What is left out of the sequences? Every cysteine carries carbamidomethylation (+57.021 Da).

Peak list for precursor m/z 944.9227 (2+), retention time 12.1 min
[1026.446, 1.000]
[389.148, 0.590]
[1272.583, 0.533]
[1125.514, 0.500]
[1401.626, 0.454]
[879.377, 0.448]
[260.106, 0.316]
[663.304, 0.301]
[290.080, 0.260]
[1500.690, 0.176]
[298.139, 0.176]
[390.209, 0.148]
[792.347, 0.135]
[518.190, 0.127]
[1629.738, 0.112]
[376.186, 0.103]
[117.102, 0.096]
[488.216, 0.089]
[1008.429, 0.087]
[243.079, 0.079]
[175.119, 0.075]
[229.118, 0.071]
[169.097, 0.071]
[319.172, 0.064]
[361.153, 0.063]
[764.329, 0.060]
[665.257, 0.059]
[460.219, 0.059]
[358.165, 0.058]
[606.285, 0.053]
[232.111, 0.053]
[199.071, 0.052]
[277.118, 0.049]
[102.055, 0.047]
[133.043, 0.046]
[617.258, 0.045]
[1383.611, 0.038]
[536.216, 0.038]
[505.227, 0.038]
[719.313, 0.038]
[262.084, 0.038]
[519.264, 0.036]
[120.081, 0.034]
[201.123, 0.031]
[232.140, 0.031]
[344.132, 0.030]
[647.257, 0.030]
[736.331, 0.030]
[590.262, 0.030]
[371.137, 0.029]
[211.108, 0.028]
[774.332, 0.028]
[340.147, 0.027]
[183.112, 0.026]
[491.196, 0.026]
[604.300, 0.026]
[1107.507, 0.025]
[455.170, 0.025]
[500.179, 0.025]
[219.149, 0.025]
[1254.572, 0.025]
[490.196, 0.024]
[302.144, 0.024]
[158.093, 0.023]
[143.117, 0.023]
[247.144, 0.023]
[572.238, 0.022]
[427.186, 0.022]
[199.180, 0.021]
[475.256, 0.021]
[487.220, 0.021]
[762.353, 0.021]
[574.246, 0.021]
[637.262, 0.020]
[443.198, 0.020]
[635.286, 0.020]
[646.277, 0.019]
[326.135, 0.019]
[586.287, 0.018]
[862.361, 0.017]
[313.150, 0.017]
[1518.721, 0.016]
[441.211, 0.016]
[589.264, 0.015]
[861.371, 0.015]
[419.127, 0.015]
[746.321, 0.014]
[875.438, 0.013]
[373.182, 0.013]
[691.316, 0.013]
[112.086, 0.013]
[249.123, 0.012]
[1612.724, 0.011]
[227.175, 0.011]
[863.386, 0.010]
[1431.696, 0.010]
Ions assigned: 175.119 [y1], 232.140 [y2], 319.172 [y3], 390.209 [y4], 606.285 [y6], 663.304 [y7], 792.347 [y8], 879.377 [y9], 1026.446 [y10], 1125.514 [y11], 1272.583 [y12], 1401.626 [y13], 1500.690 [y14], 1629.738 [y15], 260.106 [b2], 389.148 [b3], 488.216 [b4], 617.258 [b5], 764.329 [b6], 158.093 [y1-NH3], 302.144 [y3-NH3], 373.182 [y4-NH3], 646.277 [y7-NH3], 774.332 [y8-H2O], 861.371 [y9-H2O], 1008.429 [y10-H2O], 1107.507 [y11-H2O], 1254.572 [y12-H2O], 1383.611 [y13-H2O], 371.137 [b3-H2O], 746.321 [b6-H2O], 232.111 [a2], 361.153 [a3], 460.219 [a4], 589.264 [a5], 736.331 [a6], 201.123 [int. EV-CO], 211.108 [int. EV-H2O], 219.149 [int. FV-CO], 229.118 [int. EV], 247.144 [int. FV], 249.123 [int. EF-CO], 262.084 [int. CE-CO], 277.118 [int. EF], 290.080 [int. CE], 376.186 [int. VEF], 475.256 [int. VEFV], 505.227 [int. EVEF], 518.190 [int. CEVE], 102.055 [imm(E)], 112.086 [imm(R-NH3)], 120.081 [imm(F)], 133.043 [imm(C(cam))]
First choice: VCEVEFVFSEGSEASGR - 99%
Theoretical neutral mass: 1887.8309 Da
Backbone bonds with an ion: 14 of 16

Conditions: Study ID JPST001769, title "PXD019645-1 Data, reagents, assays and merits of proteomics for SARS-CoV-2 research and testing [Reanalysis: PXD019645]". The sample was digested using trypsin. Acquisition was done on Orbitrap Fusion Lumos.